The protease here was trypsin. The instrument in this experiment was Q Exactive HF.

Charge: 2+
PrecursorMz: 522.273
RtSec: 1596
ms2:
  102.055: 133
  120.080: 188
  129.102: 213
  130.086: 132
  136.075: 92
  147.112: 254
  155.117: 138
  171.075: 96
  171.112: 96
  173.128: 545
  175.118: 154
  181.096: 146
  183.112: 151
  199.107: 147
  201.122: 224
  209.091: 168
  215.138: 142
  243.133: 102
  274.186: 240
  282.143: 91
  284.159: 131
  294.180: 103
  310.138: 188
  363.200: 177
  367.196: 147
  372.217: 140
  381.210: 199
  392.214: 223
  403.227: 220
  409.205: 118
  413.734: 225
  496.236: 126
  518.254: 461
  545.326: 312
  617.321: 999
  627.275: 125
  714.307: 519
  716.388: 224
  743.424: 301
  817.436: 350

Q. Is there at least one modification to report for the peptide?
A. None to report.

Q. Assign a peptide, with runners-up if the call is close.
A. EPTVVDEVR - high

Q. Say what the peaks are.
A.
  175.118 y1
  274.186 y2
  403.227 y3
  518.254 y4
  617.321 y5
  716.388 y6
  817.436 y7
  209.091 b2-H2O
  310.138 b3-H2O
  409.205 b4-H2O
  102.055 a1
  199.107 a2

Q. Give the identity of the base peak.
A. Peak m/z 617.321 -> y5: the last 5 residues (VDEVR), charge 1+.